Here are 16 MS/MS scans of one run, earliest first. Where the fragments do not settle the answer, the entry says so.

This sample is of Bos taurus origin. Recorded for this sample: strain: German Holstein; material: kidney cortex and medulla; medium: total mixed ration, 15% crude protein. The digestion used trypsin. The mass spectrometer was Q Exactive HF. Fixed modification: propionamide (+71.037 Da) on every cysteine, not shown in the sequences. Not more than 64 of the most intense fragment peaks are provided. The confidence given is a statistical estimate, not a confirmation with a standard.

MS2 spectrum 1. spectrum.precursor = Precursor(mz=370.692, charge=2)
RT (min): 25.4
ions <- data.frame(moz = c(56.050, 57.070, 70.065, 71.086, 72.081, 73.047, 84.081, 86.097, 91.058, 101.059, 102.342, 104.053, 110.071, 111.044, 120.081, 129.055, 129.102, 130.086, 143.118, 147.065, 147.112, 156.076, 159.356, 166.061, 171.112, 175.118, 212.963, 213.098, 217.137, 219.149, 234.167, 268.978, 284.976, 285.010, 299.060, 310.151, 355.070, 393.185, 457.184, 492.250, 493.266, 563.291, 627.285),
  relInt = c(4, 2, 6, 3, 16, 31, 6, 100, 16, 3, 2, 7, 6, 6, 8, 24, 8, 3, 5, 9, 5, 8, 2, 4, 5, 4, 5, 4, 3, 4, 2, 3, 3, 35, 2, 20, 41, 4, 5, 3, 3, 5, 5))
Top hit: IGIM(+15.99)PGH
Reliability: probable
Close rivals: n/a
Mods: oxidation on M4
Monoisotopic mass: 739.3687 Da
Bonds covered: 6 of 6
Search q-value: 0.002
Observed mass: 739.369 Da
Peptide ends: one end was not made by the enzyme
Order not shown by the fragments: none
Fragment ions:
- 156.076: y1
- 213.098: y2
- 310.151: y3
- 457.184: y4
- 627.285: y6
- 171.112: b2
- 393.185: y4-CH4SO
- 563.291: y6-CH4SO
- 143.118: a2
- 70.065: imm P
- 86.097: imm L/I
- 104.053: imm M
- 110.071: imm H

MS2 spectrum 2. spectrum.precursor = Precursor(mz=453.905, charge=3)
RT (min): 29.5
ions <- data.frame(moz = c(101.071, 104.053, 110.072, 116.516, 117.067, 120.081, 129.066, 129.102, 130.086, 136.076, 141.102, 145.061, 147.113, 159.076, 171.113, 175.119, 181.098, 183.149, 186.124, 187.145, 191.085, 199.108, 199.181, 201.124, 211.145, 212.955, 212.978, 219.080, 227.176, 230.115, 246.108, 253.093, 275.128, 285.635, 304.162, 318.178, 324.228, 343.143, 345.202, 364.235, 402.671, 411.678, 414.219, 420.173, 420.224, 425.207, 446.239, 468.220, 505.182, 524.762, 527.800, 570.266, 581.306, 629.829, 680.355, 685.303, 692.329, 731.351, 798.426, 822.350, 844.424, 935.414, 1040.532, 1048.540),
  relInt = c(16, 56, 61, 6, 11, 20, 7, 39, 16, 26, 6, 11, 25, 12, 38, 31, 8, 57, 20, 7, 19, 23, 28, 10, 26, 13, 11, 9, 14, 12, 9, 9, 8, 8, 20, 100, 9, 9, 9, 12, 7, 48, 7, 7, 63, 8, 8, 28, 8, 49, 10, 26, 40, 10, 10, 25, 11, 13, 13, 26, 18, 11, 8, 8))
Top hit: TPILLHDHDE(+14.02)R
Reliability: probable
Close rivals: n/a
Mods: methylation on E10
Monoisotopic mass: 1358.6943 Da
Bonds covered: 8 of 10
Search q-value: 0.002
Observed mass: 1358.693 Da
Order not shown by the fragments: H6-D7, H8-D9
Fragment ions:
- 175.119: y1
- 318.178: y2
- 570.266: y4
- 285.635: y4 2+
- 822.350: y6
- 411.678: y6 2+
- 468.220: y7 2+
- 524.762: y8 2+
- 581.306: y9 2+
- 629.829: y10 2+
- 420.224: y10 3+
- 199.108: b2
- 402.671: y6-H2O 2+
- 181.098: b2-H2O
- 171.113: a2
- 680.355: precursor 2+
- 183.149: internal PI-CO
- 199.181: internal IL-CO
- 211.145: internal PI
- 227.176: internal IL
- 253.093: internal HD
- 324.228: internal PIL
- 364.235: internal LLH
- 505.182: internal HDHD
- 110.072: imm H

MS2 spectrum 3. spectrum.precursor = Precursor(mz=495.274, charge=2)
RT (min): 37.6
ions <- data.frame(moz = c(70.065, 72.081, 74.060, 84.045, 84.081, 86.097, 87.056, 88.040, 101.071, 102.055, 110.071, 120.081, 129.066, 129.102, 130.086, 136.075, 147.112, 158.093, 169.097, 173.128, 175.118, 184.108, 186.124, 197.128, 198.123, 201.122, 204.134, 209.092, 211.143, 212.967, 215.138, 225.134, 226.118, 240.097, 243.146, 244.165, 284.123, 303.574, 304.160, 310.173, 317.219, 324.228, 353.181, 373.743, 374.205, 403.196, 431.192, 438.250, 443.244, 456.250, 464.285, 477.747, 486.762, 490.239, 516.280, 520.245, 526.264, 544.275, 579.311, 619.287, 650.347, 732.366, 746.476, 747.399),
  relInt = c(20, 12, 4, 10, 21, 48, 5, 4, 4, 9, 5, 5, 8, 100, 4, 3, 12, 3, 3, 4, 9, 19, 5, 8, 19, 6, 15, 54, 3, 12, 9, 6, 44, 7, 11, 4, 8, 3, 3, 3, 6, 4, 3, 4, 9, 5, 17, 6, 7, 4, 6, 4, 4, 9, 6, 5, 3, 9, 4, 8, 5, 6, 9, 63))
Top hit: NKPADFIGK
Reliability: confident
Close rivals: n/a
Mods: none
Monoisotopic mass: 988.5342 Da
Bonds covered: 8 of 8
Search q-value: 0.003
Observed mass: 988.533 Da
Peptide ends: one end was not made by the enzyme
Order not shown by the fragments: none
Fragment ions:
- 147.112: y1
- 204.134: y2
- 317.219: y3
- 464.285: y4
- 579.311: y5
- 650.347: y6
- 747.399: y7
- 374.205: y7 2+
- 438.250: y8 2+
- 243.146: b2
- 526.264: b5
- 129.102: y1-H2O
- 130.086: y1-NH3
- 186.124: y2-H2O
- 225.134: b2-H2O
- 226.118: b2-NH3
- 87.056: a1
- 486.762: precursor-NH3 2+
- 284.123: internal PAD
- 431.192: internal PADF
- 544.275: internal PADFI
- 70.065: imm P
- 84.081: imm K-NH3
- 86.097: imm L/I
- 88.040: imm D
- 120.081: imm F

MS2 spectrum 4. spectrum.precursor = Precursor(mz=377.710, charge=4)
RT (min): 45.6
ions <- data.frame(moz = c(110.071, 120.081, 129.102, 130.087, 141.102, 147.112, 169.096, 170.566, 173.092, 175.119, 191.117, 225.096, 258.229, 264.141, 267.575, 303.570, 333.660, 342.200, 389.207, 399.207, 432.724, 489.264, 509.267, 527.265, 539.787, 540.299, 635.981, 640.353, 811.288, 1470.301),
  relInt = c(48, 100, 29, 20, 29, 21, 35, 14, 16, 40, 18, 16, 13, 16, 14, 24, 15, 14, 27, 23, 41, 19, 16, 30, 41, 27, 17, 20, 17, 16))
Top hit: LPAFTLSHLQSHR isolated at M+1
Reliability: confident
Close rivals: n/a
Mods: none
Monoisotopic mass: 1505.8103 Da
Bonds covered: 8 of 12
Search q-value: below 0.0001
Observed mass: 1506.811 Da (M+1 peak)
Order not shown by the fragments: L1-F4, S11-H12
Fragment ions:
- 175.119: y1
- 399.207: y3
- 527.265: y4
- 640.353: y5
- 389.207: y6 2+
- 432.724: y7 2+
- 489.264: y8 2+
- 539.787: y9 2+
- 141.102: internal PA-CO
- 169.096: internal PA
- 225.096: internal SH
- 110.071: imm H
- 120.081: imm F

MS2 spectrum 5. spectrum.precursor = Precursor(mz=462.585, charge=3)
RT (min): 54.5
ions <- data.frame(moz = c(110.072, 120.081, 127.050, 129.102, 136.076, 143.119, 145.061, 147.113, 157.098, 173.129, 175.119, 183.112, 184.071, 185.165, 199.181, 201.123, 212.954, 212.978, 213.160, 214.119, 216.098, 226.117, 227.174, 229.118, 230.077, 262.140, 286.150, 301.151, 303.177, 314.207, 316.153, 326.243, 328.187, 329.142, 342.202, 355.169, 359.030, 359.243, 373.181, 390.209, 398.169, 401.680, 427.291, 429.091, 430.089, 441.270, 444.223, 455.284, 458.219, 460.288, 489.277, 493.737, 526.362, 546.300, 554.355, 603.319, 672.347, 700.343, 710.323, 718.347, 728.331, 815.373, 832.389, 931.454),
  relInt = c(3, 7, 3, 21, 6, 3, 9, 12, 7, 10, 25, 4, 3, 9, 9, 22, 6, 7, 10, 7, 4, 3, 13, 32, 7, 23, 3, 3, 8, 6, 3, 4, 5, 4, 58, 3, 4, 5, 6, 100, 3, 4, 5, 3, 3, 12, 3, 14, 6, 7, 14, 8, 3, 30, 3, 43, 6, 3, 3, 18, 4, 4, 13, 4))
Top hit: IDILVNN(+0.98)GGVSQR
Reliability: confident
Close rivals: n/a
Mods: deamidation on N7
Monoisotopic mass: 1384.7310 Da
Bonds covered: 11 of 12
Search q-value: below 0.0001
Observed mass: 1384.733 Da
Order not shown by the fragments: I1-D2
Fragment ions:
- 175.119: y1
- 303.177: y2
- 390.209: y3
- 489.277: y4
- 546.300: y5
- 603.319: y6
- 718.347: y7
- 832.389: y8
- 931.454: y9
- 229.118: b2
- 342.202: b3
- 455.284: b4
- 554.355: b5
- 286.150: y2-NH3
- 373.181: y3-NH3
- 700.343: y7-H2O
- 201.123: a2
- 314.207: a3
- 427.291: a4
- 526.362: a5
- 129.102: internal GV-CO
- 157.098: internal GV
- 185.165: internal LV-CO
- 199.181: internal IL-CO
- 213.160: internal LV
- 214.119: internal VN
- 216.098: internal SQ
- 227.174: internal IL
- 230.077: internal NN(+0.98)
- 301.151: internal GGVS
- 326.243: internal ILV
- 441.270: internal DILV

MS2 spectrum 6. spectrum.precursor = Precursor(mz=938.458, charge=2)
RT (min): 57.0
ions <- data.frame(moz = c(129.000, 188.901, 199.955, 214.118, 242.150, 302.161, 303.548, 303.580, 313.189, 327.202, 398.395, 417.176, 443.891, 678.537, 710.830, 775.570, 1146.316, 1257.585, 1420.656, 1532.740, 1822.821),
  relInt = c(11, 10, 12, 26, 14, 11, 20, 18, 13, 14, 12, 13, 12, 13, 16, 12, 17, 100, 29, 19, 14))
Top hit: AAALQYPSPAAAQDMVDR isolated at M+1
Reliability: possible
Close rivals: n/a
Observed mass: 1874.901 Da (M+1 peak)
Fragment ions:
- 1257.585: y12
- 1420.656: y13
- 710.830: y13 2+
- 214.118: b3
- 327.202: b4
- 242.150: internal LQ
- 313.189: internal ALQ

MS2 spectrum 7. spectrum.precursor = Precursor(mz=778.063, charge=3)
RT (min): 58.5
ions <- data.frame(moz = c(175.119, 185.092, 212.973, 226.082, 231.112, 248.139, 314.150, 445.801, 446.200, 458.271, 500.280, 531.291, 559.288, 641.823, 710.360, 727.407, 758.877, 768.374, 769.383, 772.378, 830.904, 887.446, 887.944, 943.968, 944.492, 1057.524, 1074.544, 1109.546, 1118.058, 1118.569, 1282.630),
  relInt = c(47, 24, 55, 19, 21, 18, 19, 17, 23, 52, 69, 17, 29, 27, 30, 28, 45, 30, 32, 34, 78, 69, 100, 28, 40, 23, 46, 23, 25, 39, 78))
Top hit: PSFNLLGSPHPQQEDQVPSVR
Reliability: confident
Close rivals: n/a
Mods: none
Monoisotopic mass: 2331.1608 Da
Bonds covered: 10 of 20
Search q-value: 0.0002
Observed mass: 2331.167 Da
Order not shown by the fragments: F3-N4, G7-S8, P9-H10, P11-Q12, Q13-V17, P18-V20
Fragment ions:
- 175.119: y1
- 458.271: y4
- 1057.524: y9
- 1282.630: y11
- 641.823: y11 2+
- 758.877: y13 2+
- 830.904: y15 2+
- 887.446: y16 2+
- 1074.544: y19 2+
- 1118.058: y20 2+
- 185.092: b2
- 446.200: b4
- 559.288: b5
- 1109.546: y20-NH3 2+
- 314.150: b3-H2O
- 531.291: a5
- 772.378: precursor-NH3 3+
- 887.944: y16 2+ 13C
- 1118.569: y20 2+ 13C

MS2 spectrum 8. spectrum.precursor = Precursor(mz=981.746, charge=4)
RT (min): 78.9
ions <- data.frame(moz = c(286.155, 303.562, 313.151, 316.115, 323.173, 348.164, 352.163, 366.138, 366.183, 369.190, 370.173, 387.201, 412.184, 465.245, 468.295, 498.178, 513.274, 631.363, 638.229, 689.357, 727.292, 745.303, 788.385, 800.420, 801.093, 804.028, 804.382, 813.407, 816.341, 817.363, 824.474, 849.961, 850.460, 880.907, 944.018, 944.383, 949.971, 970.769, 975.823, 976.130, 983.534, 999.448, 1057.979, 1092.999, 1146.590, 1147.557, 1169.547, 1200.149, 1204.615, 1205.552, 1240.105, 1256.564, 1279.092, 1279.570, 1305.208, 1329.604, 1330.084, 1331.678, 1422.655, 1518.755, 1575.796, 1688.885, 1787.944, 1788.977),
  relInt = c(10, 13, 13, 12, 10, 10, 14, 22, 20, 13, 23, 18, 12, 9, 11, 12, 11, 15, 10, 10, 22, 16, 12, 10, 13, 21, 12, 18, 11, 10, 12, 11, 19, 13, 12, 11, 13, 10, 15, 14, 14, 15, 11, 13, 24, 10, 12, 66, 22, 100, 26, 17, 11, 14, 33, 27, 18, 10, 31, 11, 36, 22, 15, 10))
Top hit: EAEDASAAAQGPSQPLPGTASVVVIGGGSLGCQTLYHLAK isolated at M+2
Reliability: likely
Close rivals: EAEDASAAAQGPSQ(+0.98)PLPGTASVVVIGGGSLGCQTLYHLAK isolated at M+1 (unlikely)
The 1 Da shift has two readings: isotope or deamidation.
Observed mass: 3922.955 Da (M+2 peak)
Fragment ions (best match):
- 468.295: y4
- 631.363: y5
- 1204.615: y10
- 1518.755: y14
- 1575.796: y15
- 788.385: y15 2+
- 1688.885: y16
- 1787.944: y17
- 944.018: y18 2+
- 1200.149: y24 2+
- 800.420: y24 3+
- 1305.208: y26 2+
- 745.303: b8
- 816.341: b9
- 944.383: b10
- 498.178: b5-H2O
- 727.292: b8-H2O
- 313.151: internal PSQ
- 316.115: internal AED
- 370.173: internal QGPS

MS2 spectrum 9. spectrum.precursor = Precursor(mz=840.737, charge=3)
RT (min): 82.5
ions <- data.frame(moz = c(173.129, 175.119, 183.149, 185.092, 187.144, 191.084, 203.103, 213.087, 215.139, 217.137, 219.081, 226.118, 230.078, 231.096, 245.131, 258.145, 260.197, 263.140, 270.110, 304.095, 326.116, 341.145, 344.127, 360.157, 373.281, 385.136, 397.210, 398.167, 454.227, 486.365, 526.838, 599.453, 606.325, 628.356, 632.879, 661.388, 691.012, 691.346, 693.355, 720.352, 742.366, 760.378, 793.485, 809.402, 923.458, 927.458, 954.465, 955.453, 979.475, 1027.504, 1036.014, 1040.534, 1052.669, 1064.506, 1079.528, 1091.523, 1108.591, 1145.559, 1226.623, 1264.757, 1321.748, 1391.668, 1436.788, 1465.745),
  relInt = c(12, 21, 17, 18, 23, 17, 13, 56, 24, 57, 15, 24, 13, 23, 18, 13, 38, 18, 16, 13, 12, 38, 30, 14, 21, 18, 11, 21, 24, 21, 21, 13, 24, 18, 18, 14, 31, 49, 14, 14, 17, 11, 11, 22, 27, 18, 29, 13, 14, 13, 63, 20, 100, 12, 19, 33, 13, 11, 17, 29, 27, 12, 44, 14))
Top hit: ETMSPQDIVQDAIHNFSPAYQK isolated at M+1
Reliability: probable
Close rivals: n/a
Mods: none
Monoisotopic mass: 2518.1798 Da
Bonds covered: 9 of 21
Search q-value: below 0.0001
Observed mass: 2519.189 Da (M+1 peak)
Order not shown by the fragments: E1-T2, P5-Q6, D7-I8, V9-I13, N15-F16, P18-K22
Fragment ions:
- 606.325: y5
- 693.355: y6
- 954.465: y8
- 1091.523: y9
- 809.402: y14 2+
- 923.458: y16 2+
- 1036.014: y18 2+
- 1079.528: y19 2+
- 231.096: b2
- 258.145: y2-NH3
- 1027.504: y18-NH3 2+
- 213.087: b2-H2O
- 344.127: b3-H2O
- 203.103: a2
- 341.145: internal PQD
- 454.227: internal PQDI

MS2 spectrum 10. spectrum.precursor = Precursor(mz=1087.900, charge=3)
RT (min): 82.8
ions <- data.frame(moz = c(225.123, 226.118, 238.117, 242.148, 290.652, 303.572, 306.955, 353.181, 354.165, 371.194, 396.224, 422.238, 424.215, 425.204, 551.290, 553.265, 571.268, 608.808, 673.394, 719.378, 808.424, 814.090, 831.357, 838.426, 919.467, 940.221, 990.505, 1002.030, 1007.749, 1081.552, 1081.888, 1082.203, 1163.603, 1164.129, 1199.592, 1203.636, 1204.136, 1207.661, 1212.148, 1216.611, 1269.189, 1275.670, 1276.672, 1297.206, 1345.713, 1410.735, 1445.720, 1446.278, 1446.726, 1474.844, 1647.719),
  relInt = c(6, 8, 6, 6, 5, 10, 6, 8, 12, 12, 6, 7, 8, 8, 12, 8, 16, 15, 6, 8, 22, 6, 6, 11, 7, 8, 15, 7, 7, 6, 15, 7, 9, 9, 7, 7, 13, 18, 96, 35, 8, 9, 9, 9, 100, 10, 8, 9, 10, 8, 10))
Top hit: QLEAEPGLPPVQPLFITVDPERDTVAAMAR isolated at M+1
Reliability: probable
Close rivals: n/a
Mods: none
Monoisotopic mass: 3259.6911 Da
Bonds covered: 9 of 29
Observed mass: 3260.678 Da (M+1 peak)
Order not shown by the fragments: Q1-L2, A4-E5, G7-L8, P10-D19, P20-E21, R22-D23, T24-R30
Fragment ions:
- 719.378: y7
- 990.505: y9
- 1216.611: y11
- 608.808: y11 2+
- 1163.603: y21 2+
- 1212.148: y22 2+
- 1297.206: y24 2+
- 1345.713: y25 2+
- 242.148: b2
- 371.194: b3
- 571.268: b5
- 838.426: b8
- 1199.592: y11-NH3
- 1203.636: y22-NH3 2+
- 225.123: b2-NH3
- 353.181: b3-H2O
- 354.165: b3-NH3
- 424.215: b4-H2O
- 425.204: b4-NH3
- 553.265: b5-H2O
- 1081.552: precursor-H2O 3+
- 1081.888: precursor-NH3 3+
- 226.118: internal QP
- 422.238: internal PPVQ
- 1204.136: y22-NH3 2+ 13C

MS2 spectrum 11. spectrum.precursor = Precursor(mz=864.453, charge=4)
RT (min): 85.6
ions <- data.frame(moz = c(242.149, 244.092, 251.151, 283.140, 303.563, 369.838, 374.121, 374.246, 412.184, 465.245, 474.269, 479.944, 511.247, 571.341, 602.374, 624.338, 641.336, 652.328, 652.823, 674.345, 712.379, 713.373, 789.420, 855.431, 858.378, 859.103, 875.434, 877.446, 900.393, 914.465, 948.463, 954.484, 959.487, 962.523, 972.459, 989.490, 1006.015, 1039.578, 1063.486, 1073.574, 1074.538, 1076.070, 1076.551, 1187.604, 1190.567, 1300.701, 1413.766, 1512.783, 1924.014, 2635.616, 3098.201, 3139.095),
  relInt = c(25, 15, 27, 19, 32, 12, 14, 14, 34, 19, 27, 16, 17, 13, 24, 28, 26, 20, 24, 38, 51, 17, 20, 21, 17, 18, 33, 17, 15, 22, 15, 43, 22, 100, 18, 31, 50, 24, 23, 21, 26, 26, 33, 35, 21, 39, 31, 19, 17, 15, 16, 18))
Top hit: HLLNYAYNSNINIPNAEVLLNNEIDWLKR isolated at M+1
Reliability: probable
Close rivals: n/a
Mods: none
Monoisotopic mass: 3452.7841 Da
Bonds covered: 13 of 28
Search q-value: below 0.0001
Observed mass: 3453.783 Da (M+1 peak)
Order not shown by the fragments: H1-L2, L3-Y5, S9-N10, N12-I13, P14-V18, N22-D25, W26-R29
Fragment ions:
- 602.374: y4
- 1073.574: y8
- 1187.604: y9
- 1300.701: y10
- 1413.766: y11
- 1924.014: y16
- 962.523: y16 2+
- 1076.070: y18 2+
- 251.151: b2
- 641.336: b5
- 712.379: b6
- 875.434: b7
- 989.490: b8
- 1190.567: b10
- 652.328: b11 2+
- 972.459: b8-NH3
- 1512.783: b13-H2O
- 244.092: internal NE
- 283.140: internal PNA
- 412.184: internal PNAE
- 624.338: internal PNAEVL
- 652.823: b11 2+ 13C

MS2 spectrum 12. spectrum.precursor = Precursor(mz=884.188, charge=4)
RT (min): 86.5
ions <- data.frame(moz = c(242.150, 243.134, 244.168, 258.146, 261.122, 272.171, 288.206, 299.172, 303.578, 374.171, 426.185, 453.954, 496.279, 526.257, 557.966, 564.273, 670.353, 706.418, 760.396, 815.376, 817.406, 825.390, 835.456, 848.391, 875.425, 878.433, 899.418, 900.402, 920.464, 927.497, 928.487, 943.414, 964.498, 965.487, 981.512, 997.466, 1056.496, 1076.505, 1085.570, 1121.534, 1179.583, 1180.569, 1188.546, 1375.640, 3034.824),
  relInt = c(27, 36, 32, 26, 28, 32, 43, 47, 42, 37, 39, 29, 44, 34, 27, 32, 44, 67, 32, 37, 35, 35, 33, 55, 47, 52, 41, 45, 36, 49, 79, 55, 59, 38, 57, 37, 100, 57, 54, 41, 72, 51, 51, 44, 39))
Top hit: VDGWEQDLLVPEFPEGLEWLNTEEPISVYK isolated at M+2
Reliability: possible
Close rivals: n/a
Observed mass: 3532.723 Da (M+2 peak)
Fragment ions:
- 496.279: y4
- 706.418: y6
- 835.456: y7
- 964.498: y8
- 1179.583: y10
- 943.414: b8
- 1056.496: b9
- 1180.569: y20-NH3 2+
- 374.171: internal PEF

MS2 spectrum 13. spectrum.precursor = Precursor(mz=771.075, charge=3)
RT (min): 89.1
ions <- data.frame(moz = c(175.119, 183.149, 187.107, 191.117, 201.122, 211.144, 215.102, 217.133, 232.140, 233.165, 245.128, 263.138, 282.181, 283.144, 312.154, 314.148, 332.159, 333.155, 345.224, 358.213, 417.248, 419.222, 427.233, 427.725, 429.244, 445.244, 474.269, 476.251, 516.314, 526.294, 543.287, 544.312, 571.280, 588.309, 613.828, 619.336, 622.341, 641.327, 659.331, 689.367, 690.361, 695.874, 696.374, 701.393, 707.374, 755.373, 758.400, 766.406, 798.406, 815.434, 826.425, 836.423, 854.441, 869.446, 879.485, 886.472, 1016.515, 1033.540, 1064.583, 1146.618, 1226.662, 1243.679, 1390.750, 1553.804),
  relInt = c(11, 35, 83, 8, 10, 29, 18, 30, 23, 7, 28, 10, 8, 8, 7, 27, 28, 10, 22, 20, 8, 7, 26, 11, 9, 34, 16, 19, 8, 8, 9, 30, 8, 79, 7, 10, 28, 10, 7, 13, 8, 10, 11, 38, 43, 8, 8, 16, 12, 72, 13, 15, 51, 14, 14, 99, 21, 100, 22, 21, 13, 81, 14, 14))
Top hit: DVPFSIVYFPLFANLNELGR
Reliability: confident
Close rivals: n/a
Mods: none
Monoisotopic mass: 2310.2049 Da
Bonds covered: 16 of 19
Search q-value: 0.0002
Observed mass: 2310.203 Da
Order not shown by the fragments: D1-V2, F4-I6
Fragment ions:
- 175.119: y1
- 232.140: y2
- 345.224: y3
- 474.269: y4
- 588.309: y5
- 701.393: y6
- 815.434: y7
- 886.472: y8
- 1033.540: y9
- 1146.618: y10
- 1243.679: y11
- 622.341: y11 2+
- 1390.750: y12
- 695.874: y12 2+
- 1553.804: y13
- 215.102: b2
- 312.154: b3
- 659.331: b6
- 758.400: b7
- 571.280: y5-NH3
- 798.406: y7-NH3
- 869.446: y8-NH3
- 1016.515: y9-NH3
- 1226.662: y11-NH3
- 613.828: y11-NH3 2+
- 641.327: b6-H2O
- 187.107: a2
- 183.149: internal PL-CO
- 201.122: internal SI
- 211.144: internal PL
- 217.133: internal PF-CO
- 245.128: internal PF
- 263.138: internal VY
- 314.148: internal PFS-H2O
- 332.159: internal PFS
- 333.155: internal FAN
- 358.213: internal FPL
- 445.244: internal PFSI
- 543.287: internal PLFAN
- 544.312: internal PFSIV
- 707.374: internal PFSIVY
- 696.374: y12 2+ 13C

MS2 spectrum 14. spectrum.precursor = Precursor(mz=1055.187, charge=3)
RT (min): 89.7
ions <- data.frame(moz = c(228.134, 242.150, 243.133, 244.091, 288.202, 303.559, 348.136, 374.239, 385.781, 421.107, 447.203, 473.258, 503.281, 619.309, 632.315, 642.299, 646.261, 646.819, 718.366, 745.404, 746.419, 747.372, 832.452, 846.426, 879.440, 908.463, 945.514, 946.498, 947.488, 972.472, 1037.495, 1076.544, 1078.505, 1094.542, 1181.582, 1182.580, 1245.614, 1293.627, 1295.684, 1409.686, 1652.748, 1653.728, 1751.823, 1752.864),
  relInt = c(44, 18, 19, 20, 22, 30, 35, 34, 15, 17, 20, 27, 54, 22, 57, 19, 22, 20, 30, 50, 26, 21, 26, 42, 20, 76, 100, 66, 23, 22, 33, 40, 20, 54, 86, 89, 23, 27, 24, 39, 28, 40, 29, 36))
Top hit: NIDKEFVVMFSVVDENLSWYLEENIK isolated at M+3
Reliability: possible
Close rivals: NIDKEFVVMFSVVDEN(+0.98)LSWYLEENIK isolated at M+2 (unlikely)
The 1 Da shift has two readings: isotope or deamidation.
Observed mass: 3162.539 Da (M+3 peak)
Fragment ions (best match):
- 374.239: y3
- 503.281: y4
- 632.315: y5
- 745.404: y6
- 908.463: y7
- 1094.542: y8
- 1181.582: y9
- 1652.748: y13
- 1751.823: y14
- 228.134: b2
- 747.372: b6
- 846.426: b7
- 945.514: b8
- 473.258: b8 2+
- 1076.544: b9
- 1409.686: b12
- 1752.864: b15
- 1293.627: b11-NH3
- 646.819: b11-H2O 2+
- 243.133: internal LE
- 244.091: internal EN
- 1182.580: y9 13C

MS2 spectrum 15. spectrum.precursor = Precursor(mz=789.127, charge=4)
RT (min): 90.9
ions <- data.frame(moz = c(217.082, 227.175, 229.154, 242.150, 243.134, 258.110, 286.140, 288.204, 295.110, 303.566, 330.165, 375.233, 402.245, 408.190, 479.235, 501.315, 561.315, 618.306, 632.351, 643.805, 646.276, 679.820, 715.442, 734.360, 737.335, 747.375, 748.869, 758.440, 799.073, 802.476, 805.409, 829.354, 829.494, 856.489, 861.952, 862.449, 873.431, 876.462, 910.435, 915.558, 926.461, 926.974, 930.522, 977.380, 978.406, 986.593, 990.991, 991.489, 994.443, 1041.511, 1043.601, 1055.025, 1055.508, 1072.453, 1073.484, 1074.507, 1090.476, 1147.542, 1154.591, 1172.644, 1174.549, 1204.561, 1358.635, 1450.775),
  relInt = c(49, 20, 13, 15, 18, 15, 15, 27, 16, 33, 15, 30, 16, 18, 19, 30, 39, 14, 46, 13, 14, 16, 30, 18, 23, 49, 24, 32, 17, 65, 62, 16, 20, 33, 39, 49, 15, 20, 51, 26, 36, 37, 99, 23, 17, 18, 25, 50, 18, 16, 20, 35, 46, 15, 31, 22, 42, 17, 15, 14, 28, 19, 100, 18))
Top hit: SELSGNMEELILALFM(+15.99)PSTYYDAWSLR isolated at M+1
Reliability: probable
Close rivals: n/a
Mods: oxidation on M16
Monoisotopic mass: 3151.4882 Da
Bonds covered: 12 of 26
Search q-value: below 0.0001
Observed mass: 3152.479 Da (M+1 peak)
Order not shown by the fragments: S1-E2, S4-E9, I11-M16, P17-S18, T19-Y20, L26-R27
Fragment ions:
- 288.204: y2
- 375.233: y3
- 561.315: y4
- 632.351: y5
- 747.375: y6
- 910.435: y7
- 1174.549: y9
- 1358.635: y11
- 679.820: y11 2+
- 217.082: b2
- 330.165: b3
- 977.380: b9
- 1090.476: b10
- 1055.508: y8-H2O
- 1072.453: b10-H2O
- 286.140: internal PST

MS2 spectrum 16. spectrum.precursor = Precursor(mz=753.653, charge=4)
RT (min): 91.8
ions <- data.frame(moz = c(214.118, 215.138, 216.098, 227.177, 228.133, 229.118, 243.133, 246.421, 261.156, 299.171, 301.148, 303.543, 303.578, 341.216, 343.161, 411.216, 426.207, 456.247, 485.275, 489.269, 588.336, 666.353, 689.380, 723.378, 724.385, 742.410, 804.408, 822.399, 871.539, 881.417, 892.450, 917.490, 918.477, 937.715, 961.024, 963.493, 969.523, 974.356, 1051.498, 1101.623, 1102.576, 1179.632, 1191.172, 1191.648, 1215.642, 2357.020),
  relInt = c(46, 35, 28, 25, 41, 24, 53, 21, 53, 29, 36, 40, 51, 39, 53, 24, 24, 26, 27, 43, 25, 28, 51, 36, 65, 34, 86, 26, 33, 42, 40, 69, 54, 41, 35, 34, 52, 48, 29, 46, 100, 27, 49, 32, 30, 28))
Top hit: NSVTNLLNLIN(+0.98)DLLEQLGQLDTVDLNK isolated at M+1
Reliability: possible
Close rivals: NSVTNLLNLINDLLEQ(+0.98)LGQLDTVDLNK isolated at M+1 (unlikely); NSVTNLLNLINDLLEQLGQLDTVDLNK isolated at M+2 (unlikely)
The 1 Da shift has two readings: isotope or deamidation.
Observed mass: 3010.583 Da (M+1 peak)
Fragment ions (best match):
- 261.156: y2
- 489.269: y4
- 588.336: y5
- 689.380: y6
- 804.408: y7
- 917.490: y8
- 1102.576: y10
- 1215.642: y11
- 1191.648: y21 2+
- 301.148: b3
- 742.410: b7
- 969.523: b9
- 724.385: b7-H2O
- 1179.632: b11-H2O
- 299.171: internal QLG
- 341.216: internal NLL
- 343.161: internal DLN
- 456.247: internal NLIN(+0.98)